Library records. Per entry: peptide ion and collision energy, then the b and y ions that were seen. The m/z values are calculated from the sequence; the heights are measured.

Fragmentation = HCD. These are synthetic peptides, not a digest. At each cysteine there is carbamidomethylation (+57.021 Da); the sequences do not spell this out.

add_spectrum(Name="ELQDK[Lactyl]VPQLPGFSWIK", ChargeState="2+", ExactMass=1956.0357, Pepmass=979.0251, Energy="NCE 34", mz_values=np.array([1471.8308, 1271.7147, 1172.6462, 1075.5935, 947.5349, 834.4509, 785.4039, 737.3981, 686.3356, 680.3766, 533.3082, 486.2195, 446.2762, 371.1925, 260.1969, 243.1339, 147.1128]), intensity_values=np.array([2, 10, 100, 2, 15, 67, 2, 3, 9, 2, 8, 4, 3, 4, 4, 4, 6]), annotation=["y12", "y11", "y10", "y9", "y8", "y7", "b6", "y6", "b5", "y5", "y4", "b4", "y3", "b3", "y2", "b2", "y1"])

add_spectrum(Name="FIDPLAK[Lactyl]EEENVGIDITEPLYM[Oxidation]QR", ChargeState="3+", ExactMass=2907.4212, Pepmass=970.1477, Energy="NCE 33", mz_values=np.array([1550.7883, 1514.7373, 1457.7158, 1451.7198, 1358.6475, 1281.6144, 1244.6045, 1218.6018, 1166.5874, 1115.5619, 1053.5034, 986.5193, 952.4557, 857.4767, 823.4131, 729.3616, 726.3636, 726.3604, 657.3607, 613.2762, 586.3235, 473.2395, 450.2129, 429.2420, 412.2102, 376.1867, 303.1775, 261.1598, 175.1190]), intensity_values=np.array([2, 4, 5, 10, 8, 20, 8, 18, 10, 6, 48, 11, 25, 32, 100, 2, 12, 12, 19, 17, 8, 6, 9, 2, 17, 16, 5, 11, 12]), annotation=["y13", "b13", "b12", "y12", "b11", "y10", "b10", "y20^2", "y9", "b9", "y8", "b8", "y7", "b7", "y6", "b12^2", "y12^2", "y5", "b6", "y4", "b5", "b4", "y3", "b7^2", "y6^2", "b3", "y2", "b2", "y1"])

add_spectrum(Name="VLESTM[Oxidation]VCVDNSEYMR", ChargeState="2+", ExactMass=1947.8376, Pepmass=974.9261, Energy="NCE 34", mz_values=np.array([1013.4357, 914.3672, 799.3403, 685.2974, 598.2654, 469.2228, 342.2024, 306.1594, 213.1598, 175.1190]), intensity_values=np.array([66, 82, 100, 22, 13, 42, 21, 19, 77, 60]), annotation=["y8", "y7", "y6", "y5", "y4", "y3", "b3", "y2", "b2", "y1"])

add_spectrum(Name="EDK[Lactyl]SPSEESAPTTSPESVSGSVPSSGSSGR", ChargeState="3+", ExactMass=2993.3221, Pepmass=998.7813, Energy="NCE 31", mz_values=np.array([1862.8727, 1476.6925, 1433.1471, 1431.6122, 1250.5972, 1132.4641, 1064.4967, 1061.4269, 977.4647, 974.3949, 931.9399, 920.4432, 916.3894, 883.4136, 833.4112, 738.8499, 734.3428, 716.3098, 637.2900, 615.2620, 550.2579, 532.2249, 531.2171, 463.2259, 445.1929, 406.2045, 367.6750, 232.1404, 175.1190]), intensity_values=np.array([1, 5, 1, 1, 1, 8, 18, 1, 14, 3, 14, 5, 1, 1, 7, 3, 72, 2, 5, 1, 2, 3, 5, 1, 14, 2, 6, 4, 100]), annotation=["y20", "y16", "y29^2", "b13", "y14", "b10", "y12", "b9", "y11", "b8", "y20^2", "y10", "b17^2", "y19^2", "y9", "y16^2", "y8", "b6", "y7", "b11^2", "y6", "b4", "b9^2", "y5", "b3", "y4", "y8^2", "y2", "y1"])

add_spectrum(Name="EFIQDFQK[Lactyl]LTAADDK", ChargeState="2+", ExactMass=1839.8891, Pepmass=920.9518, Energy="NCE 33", mz_values=np.array([1451.7013, 1323.6427, 1208.6157, 1061.5474, 933.4888, 733.3727, 633.2878, 620.2886, 519.2409, 448.2038, 390.2024, 377.1667, 277.1183, 262.1397, 147.1128]), intensity_values=np.array([27, 54, 39, 23, 65, 73, 10, 89, 54, 57, 12, 40, 100, 55, 41]), annotation=["y12", "y11", "y10", "y9", "y8", "y7", "b5", "y6", "y5", "y4", "b3", "y3", "b2", "y2", "y1"])

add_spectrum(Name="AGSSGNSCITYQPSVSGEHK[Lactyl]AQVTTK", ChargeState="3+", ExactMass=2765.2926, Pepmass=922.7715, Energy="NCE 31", mz_values=np.array([1831.9185, 1668.8551, 1540.7965, 1443.7438, 1356.7118, 1257.6433, 1170.6113, 1147.0601, 1023.5287, 984.5472, 966.9867, 916.4629, 847.4883, 834.9312, 770.9019, 722.3755, 678.8595, 647.3723, 629.3253, 585.8093, 576.3351, 561.2263, 557.2986, 492.7773, 474.1943, 448.2766, 360.1514, 349.2082, 303.1299, 288.6712, 248.1605, 216.0979, 147.1128, 129.0659]), intensity_values=np.array([1, 7, 33, 2, 2, 28, 14, 1, 35, 1, 56, 20, 11, 1, 100, 3, 3, 18, 16, 8, 9, 6, 1, 8, 4, 4, 3, 24, 6, 1, 23, 11, 17, 8]), annotation=["y16", "y15", "y14", "y13", "y12", "y11", "y10", "y20^2", "y18^2", "y8", "y17^2", "y16^2", "y7", "y15^2", "y14^2", "y13^2", "y12^2", "y6", "y11^2", "y10^2", "y5", "b7", "y9^2", "y8^2", "b6", "y4", "b5", "y3", "b4", "y5^2", "y2", "b3", "y1", "b2"])

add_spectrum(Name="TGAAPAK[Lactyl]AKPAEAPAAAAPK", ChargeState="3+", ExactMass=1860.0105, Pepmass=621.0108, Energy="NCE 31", mz_values=np.array([1192.6685, 1121.6313, 993.5364, 896.4836, 880.4887, 851.9780, 816.4594, 780.9409, 732.4145, 696.4039, 669.3566, 625.3668, 583.3142, 561.3193, 457.2769, 386.2398, 315.2027, 313.1870, 301.1506, 244.1656, 230.1135, 159.0764, 147.1128]), intensity_values=np.array([4, 1, 27, 3, 7, 1, 28, 43, 10, 6, 3, 19, 1, 6, 3, 4, 9, 12, 31, 56, 100, 57, 47]), annotation=["y13", "y12", "y11", "y10", "y19^2", "y18^2", "y17^2", "y16^2", "y15^2", "y8", "b7", "y7", "b12^2", "y12^2", "y5", "y4", "y3", "y7^2", "b4", "y2", "b3", "b2", "y1"])

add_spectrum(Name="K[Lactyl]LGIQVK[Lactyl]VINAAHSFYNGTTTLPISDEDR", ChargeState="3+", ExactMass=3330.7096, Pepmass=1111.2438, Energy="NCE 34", mz_values=np.array([1311.1458, 1304.6328, 1045.5160, 831.3843, 484.3130, 419.1885, 371.2289, 314.2074, 175.1190]), intensity_values=np.array([24, 21, 17, 71, 25, 14, 100, 37, 50]), annotation=["y23^2", "y12", "y9", "y7", "b4", "y3", "b3", "b2", "y1"])

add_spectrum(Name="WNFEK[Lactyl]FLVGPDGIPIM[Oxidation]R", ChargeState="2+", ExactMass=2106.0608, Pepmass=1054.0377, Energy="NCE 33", mz_values=np.array([1183.6504, 1070.5663, 971.4979, 924.4250, 914.4764, 777.3566, 702.3967, 577.2405, 532.2912, 448.1979, 301.1295, 175.1190]), intensity_values=np.array([17, 52, 100, 11, 27, 16, 62, 28, 71, 31, 59, 70]), annotation=["y11", "y10", "y9", "b6", "y8", "b5", "y6", "b4", "y4", "b3", "b2", "y1"])

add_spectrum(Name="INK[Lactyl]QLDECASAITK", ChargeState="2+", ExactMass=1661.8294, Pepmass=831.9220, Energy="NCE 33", mz_values=np.array([1302.5995, 994.4510, 913.4625, 669.3930, 590.3508, 556.3090, 519.3137, 432.2816, 428.2504, 361.2445, 248.1605, 228.1343, 147.1128]), intensity_values=np.array([4, 2, 3, 3, 21, 22, 37, 24, 100, 25, 63, 22, 46]), annotation=["b11", "y9", "b7", "b5", "y6", "b4", "y5", "y4", "b3", "y3", "y2", "b2", "y1"])

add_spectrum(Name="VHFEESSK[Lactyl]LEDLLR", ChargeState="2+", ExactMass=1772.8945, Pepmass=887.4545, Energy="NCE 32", mz_values=np.array([1537.7744, 1390.7061, 1373.6219, 1261.6635, 1258.5950, 1132.6208, 1129.5524, 1045.5887, 1016.4683, 958.5568, 837.9203, 816.3522, 769.3909, 758.4407, 729.3203, 687.3146, 645.3566, 642.2882, 566.8140, 565.2798, 516.3140, 513.2456, 401.2871, 384.2030, 288.2030, 237.1346, 175.1190]), intensity_values=np.array([57, 23, 1, 15, 1, 16, 3, 9, 2, 8, 33, 1, 1, 8, 2, 1, 6, 6, 1, 1, 7, 15, 12, 37, 3, 100, 21]), annotation=["y12", "y11", "b11", "y10", "b10", "y9", "b9", "y8", "b8", "y7", "y13^2", "b7", "y12^2", "y6", "b6", "b11^2", "y5", "b5", "y9^2", "b9^2", "y4", "b4", "y3", "b3", "y2", "b2", "y1"])

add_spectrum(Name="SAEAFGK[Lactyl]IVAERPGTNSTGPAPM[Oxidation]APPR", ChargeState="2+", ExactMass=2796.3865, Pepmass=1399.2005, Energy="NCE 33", mz_values=np.array([1331.6954, 811.9070, 763.3621, 684.3497, 440.2616, 369.2245, 359.1561, 175.1190]), intensity_values=np.array([58, 30, 40, 27, 52, 100, 35, 40]), annotation=["b12", "y16^2", "b7", "y6", "y4", "y3", "b4", "y1"])

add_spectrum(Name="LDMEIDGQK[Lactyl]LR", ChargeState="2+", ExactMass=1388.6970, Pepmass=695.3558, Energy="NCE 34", mz_values=np.array([1276.6201, 1161.5933, 1030.5527, 901.5101, 788.4261, 673.3992, 616.3777, 489.2014, 488.3191, 451.2587, 360.1588, 288.2030, 229.1183, 175.1190]), intensity_values=np.array([15, 20, 42, 73, 100, 72, 5, 16, 12, 2, 12, 10, 33, 25]), annotation=["y10", "y9", "y8", "y7", "y6", "y5", "y4", "b4", "y3", "y7^2", "b3", "y2", "b2", "y1"])